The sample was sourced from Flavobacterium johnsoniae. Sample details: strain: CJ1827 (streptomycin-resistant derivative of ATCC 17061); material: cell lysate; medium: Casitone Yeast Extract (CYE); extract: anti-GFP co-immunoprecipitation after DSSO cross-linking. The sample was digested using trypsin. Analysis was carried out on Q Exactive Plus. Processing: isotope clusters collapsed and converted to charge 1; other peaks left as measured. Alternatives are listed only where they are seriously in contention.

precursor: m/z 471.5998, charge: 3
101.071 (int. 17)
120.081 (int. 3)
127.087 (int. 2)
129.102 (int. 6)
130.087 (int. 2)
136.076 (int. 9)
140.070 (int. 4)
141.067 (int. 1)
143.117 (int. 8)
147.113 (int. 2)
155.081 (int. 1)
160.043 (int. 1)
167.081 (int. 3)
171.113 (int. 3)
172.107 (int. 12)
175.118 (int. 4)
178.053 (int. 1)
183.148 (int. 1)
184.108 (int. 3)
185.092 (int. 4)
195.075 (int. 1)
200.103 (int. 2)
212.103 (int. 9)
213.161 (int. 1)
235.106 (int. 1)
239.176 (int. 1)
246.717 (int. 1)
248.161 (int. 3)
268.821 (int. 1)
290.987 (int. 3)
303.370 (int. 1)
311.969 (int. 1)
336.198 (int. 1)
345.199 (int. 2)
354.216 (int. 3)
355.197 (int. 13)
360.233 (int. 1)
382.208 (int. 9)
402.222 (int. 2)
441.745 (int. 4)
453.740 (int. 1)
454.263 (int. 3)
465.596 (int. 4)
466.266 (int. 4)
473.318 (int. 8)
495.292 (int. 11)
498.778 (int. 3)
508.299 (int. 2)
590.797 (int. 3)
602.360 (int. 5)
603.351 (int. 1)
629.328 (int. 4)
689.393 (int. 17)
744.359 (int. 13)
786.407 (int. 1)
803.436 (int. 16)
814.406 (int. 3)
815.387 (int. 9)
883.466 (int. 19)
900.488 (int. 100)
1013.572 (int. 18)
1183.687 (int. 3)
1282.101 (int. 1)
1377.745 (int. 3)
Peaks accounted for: -
Potential peptides: no peptide assigned
Neutral mass: 1411.778 Da